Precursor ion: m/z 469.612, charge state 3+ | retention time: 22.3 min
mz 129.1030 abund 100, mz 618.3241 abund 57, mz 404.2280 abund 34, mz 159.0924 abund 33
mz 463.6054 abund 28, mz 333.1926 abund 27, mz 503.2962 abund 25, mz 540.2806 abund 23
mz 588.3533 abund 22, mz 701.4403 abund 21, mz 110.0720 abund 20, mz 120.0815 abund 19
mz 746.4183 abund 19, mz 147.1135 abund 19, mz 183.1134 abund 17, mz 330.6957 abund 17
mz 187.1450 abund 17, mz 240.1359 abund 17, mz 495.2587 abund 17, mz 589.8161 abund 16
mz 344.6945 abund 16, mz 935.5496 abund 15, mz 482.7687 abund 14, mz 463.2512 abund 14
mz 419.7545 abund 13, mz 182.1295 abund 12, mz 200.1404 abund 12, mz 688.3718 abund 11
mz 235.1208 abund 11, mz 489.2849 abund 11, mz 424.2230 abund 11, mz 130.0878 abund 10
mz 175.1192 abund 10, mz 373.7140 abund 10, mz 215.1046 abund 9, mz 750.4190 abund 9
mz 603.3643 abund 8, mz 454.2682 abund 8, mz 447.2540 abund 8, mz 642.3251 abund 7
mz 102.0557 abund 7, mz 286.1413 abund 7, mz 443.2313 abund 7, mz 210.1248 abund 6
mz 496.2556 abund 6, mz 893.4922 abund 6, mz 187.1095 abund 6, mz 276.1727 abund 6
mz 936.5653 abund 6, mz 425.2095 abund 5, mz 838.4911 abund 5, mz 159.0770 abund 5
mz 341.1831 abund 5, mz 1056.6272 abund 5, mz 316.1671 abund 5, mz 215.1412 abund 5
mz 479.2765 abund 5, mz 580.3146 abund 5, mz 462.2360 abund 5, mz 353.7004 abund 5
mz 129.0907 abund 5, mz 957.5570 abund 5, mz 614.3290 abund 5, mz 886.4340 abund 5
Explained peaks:
147.1135: y_1 +K
333.1926: y_2 +W
489.2849: y_4 +GV
588.3533: y_5 +V
701.4403: y_6 +L
838.4911: y_7 +H
419.7545: y_7++
935.5496: y_8 +P
353.7004: b_6++
129.1030: y_1-H2O
130.0878: y_1-NH3
316.1671: y_2-NH3
240.1359: b_2-H2O
341.1831: b_3-H2O
454.2682: b_4-H2O
688.3718: b_6-H2O
344.6945: b_6-H2O++
957.5570: b_9-H2O
479.2765: b_9-H2O++
1056.6272: b_10-H2O
102.0557: a_1
463.6054: parent-H2O+++
603.3643: int. PHLVGV
110.0720: imm. H
159.0924: imm. W
Peptide matches:
1. EKTIPHLVGVWK [99%]
Calculated monoisotopic mass: 1405.8082 Da | Explained intensity: 47% | Cleavages seen: 7 of 11 | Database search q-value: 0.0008 | Observed mass: 1405.814 Da | Order not fixed by the main ion series: E1-I4, G9-V10
Further peaks fit a co-eluting peptide: QVVDAFKDVASAR [z=3] - y_1 175.1192, y_4 404.2280, y_5 503.2962, y_6 618.3241, y_7 746.4183, y_8 893.4922

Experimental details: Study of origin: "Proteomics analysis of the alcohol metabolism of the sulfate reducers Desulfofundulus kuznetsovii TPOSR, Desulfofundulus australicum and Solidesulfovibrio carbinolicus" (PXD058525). Experimental condition: material: cells; genotype: wild type; treatment: electron donor: ethanol; dose: 20 mM; medium: sulfate basal medium with cobalt and vitamin B12; time: mid-exponential phase. Proteins were subjected to digestion with trypsin. Measured on Orbitrap Exploris 480 (HCD).